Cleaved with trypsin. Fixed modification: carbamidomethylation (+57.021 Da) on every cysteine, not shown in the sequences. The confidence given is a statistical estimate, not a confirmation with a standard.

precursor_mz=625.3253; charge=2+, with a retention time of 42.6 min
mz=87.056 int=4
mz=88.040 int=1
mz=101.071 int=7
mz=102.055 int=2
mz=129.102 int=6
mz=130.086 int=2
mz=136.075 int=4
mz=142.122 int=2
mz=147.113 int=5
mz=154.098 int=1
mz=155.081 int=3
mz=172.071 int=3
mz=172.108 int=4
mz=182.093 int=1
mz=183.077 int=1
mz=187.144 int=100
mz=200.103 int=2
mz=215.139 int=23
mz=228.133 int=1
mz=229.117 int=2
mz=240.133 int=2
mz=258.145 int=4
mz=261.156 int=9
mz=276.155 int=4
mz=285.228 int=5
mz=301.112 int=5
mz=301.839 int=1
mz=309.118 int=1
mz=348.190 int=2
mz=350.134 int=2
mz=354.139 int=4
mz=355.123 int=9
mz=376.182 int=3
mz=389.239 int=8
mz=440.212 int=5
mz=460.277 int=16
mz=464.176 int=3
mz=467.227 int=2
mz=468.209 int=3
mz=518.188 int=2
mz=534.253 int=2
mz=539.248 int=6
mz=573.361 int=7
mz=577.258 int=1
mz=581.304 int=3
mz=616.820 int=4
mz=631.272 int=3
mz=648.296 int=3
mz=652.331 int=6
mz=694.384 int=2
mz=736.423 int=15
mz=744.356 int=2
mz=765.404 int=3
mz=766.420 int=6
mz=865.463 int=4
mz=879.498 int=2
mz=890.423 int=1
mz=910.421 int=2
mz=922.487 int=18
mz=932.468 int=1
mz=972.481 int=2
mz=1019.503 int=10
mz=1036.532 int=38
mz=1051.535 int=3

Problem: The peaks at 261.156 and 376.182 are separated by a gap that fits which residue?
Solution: Difference 115.026, in line with aspartate (D) (residue mass 115.027).

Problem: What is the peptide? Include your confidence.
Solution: QAGDILLYDNK 0.99

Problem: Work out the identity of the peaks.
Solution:
  87.056 immonium N
  88.040 immonium D
  101.071 a1
  129.102 y1-H2O
  130.086 y1-NH3
  136.075 immonium Y
  147.113 y1
  172.108 a2
  182.093 b2-H2O
  183.077 b2-NH3
  200.103 b2
  261.156 y2
  354.139 b4-H2O
  355.123 b4-NH3
  376.182 y3
  467.227 b5-H2O
  468.209 b5-NH3
  539.248 y4
  616.820 p-NH3²⁺
  652.331 y5
  694.384 b7-NH3
  765.404 y6
Likely interfering peptide: TLNGEYIALEK, 2+, precursor 625.83. Ions: b2 215.139, y2 276.155, y3 389.239, y4 460.277, y5 573.361, y6 736.423, y7 865.463, y8 922.487, y9 1036.532